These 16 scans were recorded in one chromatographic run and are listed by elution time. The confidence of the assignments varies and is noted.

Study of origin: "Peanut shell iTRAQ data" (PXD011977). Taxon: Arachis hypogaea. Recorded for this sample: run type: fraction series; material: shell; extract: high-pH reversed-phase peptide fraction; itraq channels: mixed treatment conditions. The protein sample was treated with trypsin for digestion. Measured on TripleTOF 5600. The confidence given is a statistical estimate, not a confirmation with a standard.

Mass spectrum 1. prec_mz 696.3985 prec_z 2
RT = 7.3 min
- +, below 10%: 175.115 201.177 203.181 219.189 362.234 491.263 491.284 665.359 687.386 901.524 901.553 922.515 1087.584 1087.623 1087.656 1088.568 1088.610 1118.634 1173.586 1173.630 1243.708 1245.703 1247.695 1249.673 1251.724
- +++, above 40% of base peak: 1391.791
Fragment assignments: 901.524 y9; 362.234 b1 +(+304.21)-G; 491.284 b2 +E; 687.386 precursor-H2O^2+
Candidate sequences: {"(+304.21)-GESSVTGPVVR": "weak"}
Observed mass: 1390.782 Da

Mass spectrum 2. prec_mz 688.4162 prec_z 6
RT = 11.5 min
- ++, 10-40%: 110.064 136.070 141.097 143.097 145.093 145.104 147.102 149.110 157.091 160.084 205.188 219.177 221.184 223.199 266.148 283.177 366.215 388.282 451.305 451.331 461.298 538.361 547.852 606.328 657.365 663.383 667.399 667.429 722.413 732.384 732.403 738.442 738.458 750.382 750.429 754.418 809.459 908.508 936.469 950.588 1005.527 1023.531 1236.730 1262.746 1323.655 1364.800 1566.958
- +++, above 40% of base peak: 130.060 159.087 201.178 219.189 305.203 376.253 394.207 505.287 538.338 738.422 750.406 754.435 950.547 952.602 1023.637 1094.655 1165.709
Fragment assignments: 657.365 y6; 754.418 y7 +P; 950.547 y9 +PV; 952.602 b4; 1023.637 b5 +A; 547.852 b6^2+ +A; 1165.709 b7 +A; 1236.730 b8 +A; 1364.800 b9 +Q; 738.422 b10-NH3^2+
Candidate sequences: {"(+304.21)-K(+304.21)GSAAAAAQQQK(+304.21)PPAQLPSK(+304.21)PVPPSQAVR": "strong"}
Mass error: +6.7 ppm | Cleavages seen: 9 of 28 | Observed mass: 4124.454 Da

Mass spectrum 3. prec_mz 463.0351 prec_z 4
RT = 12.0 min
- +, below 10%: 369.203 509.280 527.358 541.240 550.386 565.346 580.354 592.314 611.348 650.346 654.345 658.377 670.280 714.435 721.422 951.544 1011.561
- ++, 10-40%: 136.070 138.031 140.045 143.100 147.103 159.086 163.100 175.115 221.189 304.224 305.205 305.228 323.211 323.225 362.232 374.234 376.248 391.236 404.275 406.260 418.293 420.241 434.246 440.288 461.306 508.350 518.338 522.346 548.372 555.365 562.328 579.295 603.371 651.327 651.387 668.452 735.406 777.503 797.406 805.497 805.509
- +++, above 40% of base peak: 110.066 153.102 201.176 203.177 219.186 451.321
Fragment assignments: 451.321 y1 +K(+304.21); 548.372 y2 +P; 418.293 b1 +(+304.21)-L; 555.365 b2 +H; 668.452 b3 +L; 805.497 b4 +H; 565.346 b8^2+; 651.387 b10^2+ +AT; 527.358 a2; 777.503 a4
Candidate sequences: {"(+304.21)-LHLHVPAGATPK(+304.21)": "very strong"}
Mass error: -4.4 ppm | Cleavages seen: 7 of 11 | Observed mass: 1848.111 Da

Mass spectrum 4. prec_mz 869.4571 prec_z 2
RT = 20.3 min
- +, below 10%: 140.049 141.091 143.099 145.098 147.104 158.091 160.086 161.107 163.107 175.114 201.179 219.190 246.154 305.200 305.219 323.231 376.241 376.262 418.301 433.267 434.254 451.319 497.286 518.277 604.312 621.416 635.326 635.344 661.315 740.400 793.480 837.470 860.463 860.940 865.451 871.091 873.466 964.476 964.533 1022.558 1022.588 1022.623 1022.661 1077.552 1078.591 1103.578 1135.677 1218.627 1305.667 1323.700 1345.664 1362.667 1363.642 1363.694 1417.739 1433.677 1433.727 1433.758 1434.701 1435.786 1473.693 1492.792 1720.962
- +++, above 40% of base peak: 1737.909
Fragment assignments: 175.114 y1 +R; 246.154 y2 +A; 661.315 y5 +WND; 873.466 y7 +VL; 376.241 b1 +(+304.21)-A; 433.267 b2 +G; 635.326 b4 +SD; 964.476 b7 +TEV; 1077.552 b8 +L; 158.091 y1-NH3; 860.940 precursor-NH3^2+
Candidate sequences: {"(+304.21)-AGSDTEVLWNDAR": "strong"}
Mass error: +20.7 ppm | Cleavages seen: 8 of 12 | Observed mass: 1736.900 Da

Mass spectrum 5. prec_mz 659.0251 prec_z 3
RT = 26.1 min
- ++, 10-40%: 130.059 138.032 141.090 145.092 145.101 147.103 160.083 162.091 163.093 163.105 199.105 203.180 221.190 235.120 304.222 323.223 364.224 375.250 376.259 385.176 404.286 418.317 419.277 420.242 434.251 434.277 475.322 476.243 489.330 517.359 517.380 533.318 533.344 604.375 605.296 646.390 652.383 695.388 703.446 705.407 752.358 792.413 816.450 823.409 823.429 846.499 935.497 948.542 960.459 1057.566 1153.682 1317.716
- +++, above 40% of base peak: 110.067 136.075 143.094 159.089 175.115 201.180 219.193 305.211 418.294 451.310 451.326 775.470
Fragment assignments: 476.243 y4; 605.296 y5 +E; 752.358 y6 +F; 823.409 y7 +A; 960.459 y8 +H; 418.294 b1 +(+304.21)-I; 517.359 b2 +V; 703.446 b3 +W; 305.211 intact tag
Candidate sequences: {"(+304.21)-IVWAGSPHAFEVSDR": "strong"}
Mass error: +13.6 ppm | Cleavages seen: 8 of 14 | Observed mass: 1974.053 Da

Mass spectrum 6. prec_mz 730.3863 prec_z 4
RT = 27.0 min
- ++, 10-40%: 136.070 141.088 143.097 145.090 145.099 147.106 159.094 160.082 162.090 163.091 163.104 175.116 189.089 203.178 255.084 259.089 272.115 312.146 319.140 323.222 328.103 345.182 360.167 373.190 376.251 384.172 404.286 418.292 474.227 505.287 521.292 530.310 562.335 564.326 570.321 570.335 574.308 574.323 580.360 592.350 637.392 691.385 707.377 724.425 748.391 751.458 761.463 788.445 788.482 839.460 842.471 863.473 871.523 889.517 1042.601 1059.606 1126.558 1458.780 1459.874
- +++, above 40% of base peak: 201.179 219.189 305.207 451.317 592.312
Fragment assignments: 451.317 y1 +K(+304.21); 580.360 y2 +E; 724.425 y4 +GS; 376.251 b1 +(+304.21)-A; 505.287 b2 +E; 788.445 b5 +SPV; 707.377 y4-NH3; 574.308 b3-H2O; 564.326 a3; 319.140 internal GNF
Candidate sequences: {"(+304.21)-AESPVTTSVGNFVAEDTANGSEK(+304.21)": "strong"}
Mass error: +13.5 ppm | Cleavages seen: 6 of 22 | Observed mass: 2917.516 Da

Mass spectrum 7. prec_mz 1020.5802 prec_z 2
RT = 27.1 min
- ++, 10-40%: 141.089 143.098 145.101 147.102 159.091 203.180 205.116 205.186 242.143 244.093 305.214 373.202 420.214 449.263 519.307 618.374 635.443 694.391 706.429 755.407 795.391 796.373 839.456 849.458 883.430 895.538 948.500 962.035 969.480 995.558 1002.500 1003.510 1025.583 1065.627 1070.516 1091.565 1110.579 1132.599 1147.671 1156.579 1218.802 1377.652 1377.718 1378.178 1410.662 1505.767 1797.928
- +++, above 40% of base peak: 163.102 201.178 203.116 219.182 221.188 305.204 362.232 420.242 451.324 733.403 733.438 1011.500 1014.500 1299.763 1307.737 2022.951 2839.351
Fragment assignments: 451.324 y1 +K(+304.21); 635.443 y3 +LA; 895.538 y5 +EM; 1307.737 y9; 420.242 b1 +(+304.21)-D; 519.307 b2 +V; 618.374 b3 +V; 733.403 b4 +D; 305.214 intact tag
Candidate sequences: {"(+304.21)-DVVDPVTDEMLAK(+304.21)": "very strong"}
Mass error: +19.0 ppm | Cleavages seen: 7 of 12 | Observed mass: 2039.146 Da

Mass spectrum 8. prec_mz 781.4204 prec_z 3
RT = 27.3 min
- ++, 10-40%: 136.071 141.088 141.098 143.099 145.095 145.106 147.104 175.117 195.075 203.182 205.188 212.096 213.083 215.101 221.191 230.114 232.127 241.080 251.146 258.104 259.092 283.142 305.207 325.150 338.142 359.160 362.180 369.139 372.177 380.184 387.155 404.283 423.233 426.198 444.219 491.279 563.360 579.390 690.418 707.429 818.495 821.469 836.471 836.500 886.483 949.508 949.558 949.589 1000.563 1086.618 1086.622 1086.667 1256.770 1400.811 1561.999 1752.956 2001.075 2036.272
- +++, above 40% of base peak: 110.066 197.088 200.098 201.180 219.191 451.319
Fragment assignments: 451.319 y1 +K(+304.21); 707.429 y3 +QQ; 836.471 y4 +E; 949.558 y5 +L; 1086.622 y6 +H; 821.469 y11^2+; 215.101 b2 +(+42.01)-TA; 690.418 y3-NH3; 1752.956 y12-H2O; 325.150 b3-H2O; 426.198 b4-H2O
Candidate sequences: {"(+42.01)-TAQTQEELLAEHLEQQK(+304.21)": "strong"}
Mass error: +13.9 ppm | Cleavages seen: 7 of 16 | Observed mass: 2341.239 Da

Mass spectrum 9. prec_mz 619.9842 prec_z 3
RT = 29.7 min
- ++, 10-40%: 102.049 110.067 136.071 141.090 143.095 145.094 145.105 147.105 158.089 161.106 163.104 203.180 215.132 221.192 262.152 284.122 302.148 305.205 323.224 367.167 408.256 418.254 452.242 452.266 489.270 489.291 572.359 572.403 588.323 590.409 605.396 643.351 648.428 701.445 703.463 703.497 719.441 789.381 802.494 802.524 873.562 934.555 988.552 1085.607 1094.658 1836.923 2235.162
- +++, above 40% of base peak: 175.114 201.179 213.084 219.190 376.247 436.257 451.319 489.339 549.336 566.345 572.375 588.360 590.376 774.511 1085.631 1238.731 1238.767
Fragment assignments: 262.152 y2 +SR; 436.257 b1 +(+304.21)-M; 549.336 b2 +L; 158.089 y1-NH3; 408.256 a1
Candidate sequences: {"(+304.21)-MLVLDESDEM(+15.99)LSR": "strong"}
Mass error: +7.6 ppm | Cleavages seen: 3 of 12 | Observed mass: 1856.931 Da

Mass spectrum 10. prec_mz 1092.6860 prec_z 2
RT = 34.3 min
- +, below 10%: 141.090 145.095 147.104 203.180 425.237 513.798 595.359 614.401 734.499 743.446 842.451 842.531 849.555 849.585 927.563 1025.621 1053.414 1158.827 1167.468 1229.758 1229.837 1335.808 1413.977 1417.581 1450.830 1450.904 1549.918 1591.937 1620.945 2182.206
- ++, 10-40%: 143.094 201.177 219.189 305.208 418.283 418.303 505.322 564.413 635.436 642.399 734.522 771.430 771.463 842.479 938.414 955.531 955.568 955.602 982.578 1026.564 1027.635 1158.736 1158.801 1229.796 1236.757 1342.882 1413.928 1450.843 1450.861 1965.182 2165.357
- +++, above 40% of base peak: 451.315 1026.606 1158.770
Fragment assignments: 451.315 y1 +K(+304.21); 564.413 y2 +L; 635.436 y3 +A; 734.499 y4 +V; 849.555 y5 +D; 1158.736 y8 +PLV; 1229.758 y9 +A; 1342.882 y10 +L; 1413.928 y11 +A; 418.303 b1 +(+304.21)-L; 505.322 b2 +S; 642.399 b3 +H; 771.430 b4 +E; 842.479 b5 +A; 955.568 b6 +L; 1026.606 b7 +A; 513.798 b7^2+; 1236.757 b9 +PL; 1335.808 b10 +V; 1450.830 b11 +D; 1549.918 b12 +V; 1620.945 b13 +A; 614.401 a3; 743.446 a4; 927.563 a6
Candidate sequences: {"(+304.21)-LSHEALAPLVDVALK(+304.21)": "very strong"}
Mass error: +19.9 ppm | Cleavages seen: 13 of 14 | Observed mass: 2183.357 Da

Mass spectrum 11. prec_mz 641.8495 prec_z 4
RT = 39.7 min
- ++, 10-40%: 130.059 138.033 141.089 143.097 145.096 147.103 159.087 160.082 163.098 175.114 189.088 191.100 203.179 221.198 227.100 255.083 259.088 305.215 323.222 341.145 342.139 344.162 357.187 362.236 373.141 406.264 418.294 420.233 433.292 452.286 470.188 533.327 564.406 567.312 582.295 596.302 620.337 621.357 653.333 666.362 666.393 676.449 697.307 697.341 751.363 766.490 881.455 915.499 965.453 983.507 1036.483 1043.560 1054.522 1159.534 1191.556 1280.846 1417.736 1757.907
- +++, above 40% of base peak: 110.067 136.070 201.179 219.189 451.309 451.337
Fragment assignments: 451.309 y1 +K(+304.21); 564.406 y2 +I; 620.337 b2 +(+304.21)-WE; 751.363 b3 +M; 1191.556 b7; 1417.736 b9 +LL; 965.453 b5-H2O; 1036.483 b6-H2O; 305.215 intact tag
Candidate sequences: {"(+304.21)-WEMMTAHLLPNEENIK(+304.21)": "strong"}
Mass error: +11.7 ppm | Cleavages seen: 6 of 15 | Observed mass: 2563.369 Da

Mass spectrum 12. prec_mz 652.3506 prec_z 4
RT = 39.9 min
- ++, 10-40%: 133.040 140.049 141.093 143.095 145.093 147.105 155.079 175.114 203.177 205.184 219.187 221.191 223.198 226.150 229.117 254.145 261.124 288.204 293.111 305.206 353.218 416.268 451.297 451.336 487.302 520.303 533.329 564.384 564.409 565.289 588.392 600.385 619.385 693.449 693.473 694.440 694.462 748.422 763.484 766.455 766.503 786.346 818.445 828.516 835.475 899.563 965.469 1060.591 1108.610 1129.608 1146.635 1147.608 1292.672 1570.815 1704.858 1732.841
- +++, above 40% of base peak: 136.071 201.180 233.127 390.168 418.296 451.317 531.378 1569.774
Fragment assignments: 416.268 y4; 487.302 y5 +A; 600.385 y6 +L; 828.516 y8 +DI; 520.303 b2 +(+304.21)-SQ; 619.385 b3 +V; 748.422 b4 +E; 565.289 y11-NH3^2+
Candidate sequences: {"(+304.21)-SQVESLC(+57.02)PGVVSC(+57.02)ADILAVAAR": "weak"}
Observed mass: 2605.373 Da

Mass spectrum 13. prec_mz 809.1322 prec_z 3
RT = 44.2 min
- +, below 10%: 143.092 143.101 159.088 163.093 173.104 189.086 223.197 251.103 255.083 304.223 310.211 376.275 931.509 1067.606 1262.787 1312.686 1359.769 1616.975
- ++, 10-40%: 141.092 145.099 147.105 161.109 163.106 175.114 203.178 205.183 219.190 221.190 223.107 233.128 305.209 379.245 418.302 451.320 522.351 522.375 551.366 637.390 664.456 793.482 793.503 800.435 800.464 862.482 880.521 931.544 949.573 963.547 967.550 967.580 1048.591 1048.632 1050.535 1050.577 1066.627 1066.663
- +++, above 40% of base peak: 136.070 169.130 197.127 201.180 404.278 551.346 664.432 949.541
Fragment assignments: 451.320 y1 +K(+304.21); 522.351 y2 +A; 637.390 y3 +D; 800.435 y4 +Y; 1050.535 y6 +SY; 1359.769 y9 +PVI; 404.278 b1 +(+304.21)-V; 551.346 b2 +F; 664.432 b3 +L; 793.482 b4 +E; 880.521 b5 +S; 967.550 b6 +S; 1066.627 b7 +V; 862.482 b5-H2O; 949.541 b6-H2O; 1048.591 b7-H2O; 310.211 internal PVI
Candidate sequences: {"(+304.21)-VFLESSVPVISYYDAK(+304.21)": "very strong"}
Mass error: +14.2 ppm | Cleavages seen: 12 of 15 | Observed mass: 2424.375 Da

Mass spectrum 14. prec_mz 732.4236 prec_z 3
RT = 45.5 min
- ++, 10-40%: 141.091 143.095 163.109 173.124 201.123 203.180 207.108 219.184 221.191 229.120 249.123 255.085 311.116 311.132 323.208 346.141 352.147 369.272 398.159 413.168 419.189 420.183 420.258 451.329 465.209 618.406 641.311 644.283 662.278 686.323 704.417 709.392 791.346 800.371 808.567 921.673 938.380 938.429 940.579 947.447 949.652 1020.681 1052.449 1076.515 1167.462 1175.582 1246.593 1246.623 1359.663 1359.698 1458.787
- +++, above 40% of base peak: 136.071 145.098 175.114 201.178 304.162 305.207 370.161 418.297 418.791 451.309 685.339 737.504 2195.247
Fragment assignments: 304.162 y2 +ER; 419.189 y3 +D; 1246.593 y9; 1359.663 y10 +L; 737.504 b1 +(+304.21)-K(+304.21); 418.791 b2^2+ +V; 949.652 b3 +L; 644.283 y5-NH3; 921.673 a3; 2195.247 precursor
Candidate sequences: {"(+304.21)-K(+304.21)VLYVHWEIDER": "strong"}
Mass error: +5.9 ppm | Cleavages seen: 5 of 11 | Observed mass: 2194.249 Da

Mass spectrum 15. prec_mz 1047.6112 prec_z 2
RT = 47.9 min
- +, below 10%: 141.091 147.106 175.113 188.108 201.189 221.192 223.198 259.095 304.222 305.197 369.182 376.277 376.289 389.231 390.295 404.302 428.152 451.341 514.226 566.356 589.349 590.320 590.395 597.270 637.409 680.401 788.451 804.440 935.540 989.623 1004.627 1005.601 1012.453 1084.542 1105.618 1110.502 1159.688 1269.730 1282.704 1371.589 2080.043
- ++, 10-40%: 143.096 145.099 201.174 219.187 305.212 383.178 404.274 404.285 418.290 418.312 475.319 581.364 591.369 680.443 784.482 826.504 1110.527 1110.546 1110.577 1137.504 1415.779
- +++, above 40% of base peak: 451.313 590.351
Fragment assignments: 451.313 y1 +K(+304.21); 566.356 y2 +D; 826.504 y4 +FI; 1159.688 y7 +IGY; 404.285 b1 +(+304.21)-V; 475.319 b2 +A; 590.351 b3 +D; 788.451 b5 +PT; 935.540 b6 +F; 1105.618 b8 +IG; 1415.779 b10 +YF; 376.289 a1; 305.212 intact tag
Candidate sequences: {"(+304.21)-VADPTFIGYFIDK(+304.21)": "very strong"}
Mass error: +20.0 ppm | Cleavages seen: 10 of 12 | Observed mass: 2093.208 Da

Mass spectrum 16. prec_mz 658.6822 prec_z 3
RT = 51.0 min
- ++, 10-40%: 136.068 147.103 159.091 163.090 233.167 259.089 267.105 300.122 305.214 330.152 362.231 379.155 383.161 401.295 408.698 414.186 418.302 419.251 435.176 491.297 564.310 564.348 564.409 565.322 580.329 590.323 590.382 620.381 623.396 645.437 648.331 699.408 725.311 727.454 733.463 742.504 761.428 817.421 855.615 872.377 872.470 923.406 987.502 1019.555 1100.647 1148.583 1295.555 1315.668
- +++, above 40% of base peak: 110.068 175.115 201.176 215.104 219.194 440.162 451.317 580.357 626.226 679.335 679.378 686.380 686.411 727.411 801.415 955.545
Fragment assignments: 175.115 y1 +R; 686.380 y6; 801.415 y7 +D; 362.231 b1 +(+304.21)-G; 580.329 b3 +FA; 727.411 b4 +F; 491.297 b2-H2O; 699.408 a4
Candidate sequences: {"(+304.21)-GFAFVEFADPSVLDR": "strong"}
Mass error: +2.3 ppm | Cleavages seen: 6 of 14 | Observed mass: 1973.025 Da